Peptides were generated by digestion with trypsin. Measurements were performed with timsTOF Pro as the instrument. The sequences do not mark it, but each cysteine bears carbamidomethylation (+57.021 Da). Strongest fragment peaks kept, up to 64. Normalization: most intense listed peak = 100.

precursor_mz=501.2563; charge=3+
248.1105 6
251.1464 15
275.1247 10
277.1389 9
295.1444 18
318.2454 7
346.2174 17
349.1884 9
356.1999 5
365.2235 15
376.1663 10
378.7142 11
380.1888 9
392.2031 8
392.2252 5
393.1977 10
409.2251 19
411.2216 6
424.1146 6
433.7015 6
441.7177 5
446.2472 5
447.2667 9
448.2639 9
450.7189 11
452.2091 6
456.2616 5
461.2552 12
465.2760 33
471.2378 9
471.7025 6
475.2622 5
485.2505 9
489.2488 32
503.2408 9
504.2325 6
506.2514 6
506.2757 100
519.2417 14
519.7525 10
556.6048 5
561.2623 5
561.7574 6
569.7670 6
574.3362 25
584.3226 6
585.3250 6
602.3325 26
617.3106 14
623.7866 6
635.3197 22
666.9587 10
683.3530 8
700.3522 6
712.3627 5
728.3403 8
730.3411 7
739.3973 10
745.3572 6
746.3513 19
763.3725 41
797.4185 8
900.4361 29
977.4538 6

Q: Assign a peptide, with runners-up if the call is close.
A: HLITHHQEPPHR
Confidence: 0.99

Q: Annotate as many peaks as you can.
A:
mz,ion
506.2757,y4
763.3725,y6
465.2760,b4
489.2488,y4-NH3
900.4361,y7
602.3325,b5
574.3362,a5
635.3197,y5
746.3513,y6-NH3
409.2251,y3
295.1444,y2-NH3
346.2174,b3-H2O
251.1464,b2
519.2417,y8^2+
617.3106,y5-H2O
450.7189,y7^2+
376.1663,internal-THH
739.3973,b6
447.2667,b4-H2O
392.2031,y3-NH3
745.3572,y6-H2O
569.7670,y9^2+
452.2091,internal-QEPP
584.3226,b5-H2O
561.2623,y9-NH3^2+
441.7177,y7-H2O^2+

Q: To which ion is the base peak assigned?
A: Peak m/z 506.2757 -> y4: the last 4 residues (PPHR), charge 1+.

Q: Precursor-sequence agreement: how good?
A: m/z calculated: 501.2639. Resulting error: -15.1 ppm.